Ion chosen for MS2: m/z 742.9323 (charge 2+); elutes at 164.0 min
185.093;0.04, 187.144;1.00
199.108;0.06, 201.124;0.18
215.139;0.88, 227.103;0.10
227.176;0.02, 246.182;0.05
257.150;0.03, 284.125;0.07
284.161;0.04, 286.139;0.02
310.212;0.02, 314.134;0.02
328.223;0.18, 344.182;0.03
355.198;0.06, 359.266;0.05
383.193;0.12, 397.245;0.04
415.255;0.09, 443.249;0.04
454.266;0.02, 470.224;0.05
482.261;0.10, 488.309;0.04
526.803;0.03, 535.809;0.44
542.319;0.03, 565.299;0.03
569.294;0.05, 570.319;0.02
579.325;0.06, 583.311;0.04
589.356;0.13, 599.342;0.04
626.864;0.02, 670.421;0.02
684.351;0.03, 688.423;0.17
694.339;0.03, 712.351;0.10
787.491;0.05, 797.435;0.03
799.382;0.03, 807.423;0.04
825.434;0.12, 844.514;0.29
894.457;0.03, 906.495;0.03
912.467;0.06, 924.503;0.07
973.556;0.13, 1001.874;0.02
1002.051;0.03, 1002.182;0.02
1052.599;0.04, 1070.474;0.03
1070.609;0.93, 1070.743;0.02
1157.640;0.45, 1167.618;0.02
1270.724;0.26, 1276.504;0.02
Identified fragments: 246.182 = y2 +VK, 359.266 = y3 +L, 488.309 = y4 +E, 589.356 = y5 +T, 688.423 = y6 +V, 787.491 = y7 +V, 844.514 = y8 +G, 973.556 = y9 +E, 1070.609 = y10 +P, 535.809 = y10^2, 1157.640 = y11 +S, 579.325 = y11^2, 1270.724 = y12 +L, 215.139 = b2 +TL, 328.223 = b3 +L, 415.255 = b4 +S, 797.435 = b8, 1052.599 = y10-18, 526.803 = y10-18^2, 570.319 = y11-18^2, 626.864 = y12-18^2, 310.212 = b3-18, 397.245 = b4-18, 187.144 = a2, 185.093 = SP internal, 199.108 = PE-28 internal, 201.124 = LS internal, 227.103 = PE internal, 227.176 = LL internal, 284.125 = PEG internal, 286.139 = EGV internal, 314.134 = SPE internal, 344.182 = TEL internal, 383.193 = PEGV internal, 443.249 = VTEL internal, 482.261 = PEGVV internal, 583.311 = PEGVVT internal
Best candidate: TLLSPEGVVTELVK [confident, 99%]
Mods: none
Precursor error: +0.2 ppm
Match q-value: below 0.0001
Protein match: DUF4412 domain-containing protein (CT0109, Q8KG59)
Protein's organism: Chlorobaculum tepidum
Order not fixed by the main ion series: T1-L2, V13-K14

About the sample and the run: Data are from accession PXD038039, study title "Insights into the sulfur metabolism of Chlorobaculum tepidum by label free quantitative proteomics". Species of origin: Chlorobaculum tepidum TLS. Experimental condition: material: whole cell lysate; time: 40 hours post incubation. Digestion: trypsin. Spectra were acquired by HCD fragmentation.